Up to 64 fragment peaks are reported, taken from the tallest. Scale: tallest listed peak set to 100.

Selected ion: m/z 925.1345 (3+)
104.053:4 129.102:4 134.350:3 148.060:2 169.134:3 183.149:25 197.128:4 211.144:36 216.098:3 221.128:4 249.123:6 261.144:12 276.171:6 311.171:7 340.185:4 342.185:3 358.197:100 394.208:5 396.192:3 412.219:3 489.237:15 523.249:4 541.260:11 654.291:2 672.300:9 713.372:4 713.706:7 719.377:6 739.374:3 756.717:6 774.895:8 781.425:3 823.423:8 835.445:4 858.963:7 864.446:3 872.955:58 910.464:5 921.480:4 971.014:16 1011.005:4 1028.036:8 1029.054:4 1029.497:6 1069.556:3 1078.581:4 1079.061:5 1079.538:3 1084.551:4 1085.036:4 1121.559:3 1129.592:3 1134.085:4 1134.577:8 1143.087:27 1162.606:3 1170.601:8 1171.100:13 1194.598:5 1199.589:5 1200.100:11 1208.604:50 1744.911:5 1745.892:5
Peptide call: TFFKKEEPREANAPVPVNTEMPLE (high)
Modifications: none
Precursor error: +0.9 ppm
Intensity explained: 81%
Bonds covered: 15 of 23
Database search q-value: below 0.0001
Protein: NADH-quinone oxidoreductase subunit B (nuoB, B2UPT6)
Protein positions: 170-193
Species: Akkermansia muciniphila
Precursor neutral mass: 2772.382 Da
Peak assignments: imm. M (104.053), y1 (148.060), internal PV-CO (169.134), internal PL-CO (183.149), internal PV (197.128), internal PL (211.144), internal NT (216.098), a2 (221.128), b2 (249.123), y2 (261.144), internal FK (276.171), internal PVN (311.171), y3-H2O (340.185), internal MPL (342.185), y3 (358.197), b3 (396.192), internal PVNT (412.219), y4 (489.237), internal PVNTE (541.260), internal PVNTEM (672.300), b12^2 (739.374), b13^2 (774.895), b6 (781.425), b14^2 (823.423), b15-NH3^2 (864.446), b15^2 (872.955), b7 (910.464), b16^2 (921.480), b17^2 (971.014), b18^2 (1028.036), y9 (1029.497), b19-H2O^2 (1069.556), b20-H2O^2 (1134.085), b20-NH3^2 (1134.577), b20^2 (1143.087), b21-H2O^2 (1199.589), b21-H2O^2+i (1200.100), b21^2 (1208.604), b15 (1744.911)

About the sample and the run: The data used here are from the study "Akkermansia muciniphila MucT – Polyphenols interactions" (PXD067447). The sample derives from Akkermansia muciniphila ATCC BAA-835. The sample: strain: MucT (ATCC BAA-835); material: cells; medium: basal medium; treatment: vehicle control; time: 21 h. The enzyme used for digestion was trypsin. Fragmentation was carried out by HCD, with Orbitrap Exploris 480 as the instrument.